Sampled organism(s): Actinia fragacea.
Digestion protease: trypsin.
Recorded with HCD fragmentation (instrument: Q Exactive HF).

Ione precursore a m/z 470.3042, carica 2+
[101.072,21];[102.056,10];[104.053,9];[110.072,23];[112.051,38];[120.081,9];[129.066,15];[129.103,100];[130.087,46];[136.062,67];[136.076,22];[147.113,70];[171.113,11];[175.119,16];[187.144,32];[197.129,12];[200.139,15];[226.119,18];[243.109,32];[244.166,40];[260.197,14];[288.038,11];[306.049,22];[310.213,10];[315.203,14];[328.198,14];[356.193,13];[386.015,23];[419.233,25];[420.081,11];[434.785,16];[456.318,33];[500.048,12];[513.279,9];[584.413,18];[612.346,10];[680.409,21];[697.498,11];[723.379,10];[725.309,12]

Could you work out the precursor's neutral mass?
The calculation (m/z − 1.00728) × 2 returns 938.594 Da.

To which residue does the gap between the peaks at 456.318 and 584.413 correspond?
The interval measures 128.095 and matches lysine (K), residue mass 128.095.

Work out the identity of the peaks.
147.11  y1 +K
260.20  y2 +I
456.32  y4 +PV
584.41  y5 +K
697.50  y6 +L
434.79  y8²⁺ +GN
129.07  b2 +AG
243.11  b3 +N
356.19  b4 +L
680.41  b7 +KPV
129.10  y1-H2O
130.09  y1-NH3
101.07  a2
328.20  a4
310.21  int PVI

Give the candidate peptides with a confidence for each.
#1 AGNLKPVIK, 99%

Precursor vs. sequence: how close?
The expected m/z is 470.3029, making the error +2.7 ppm.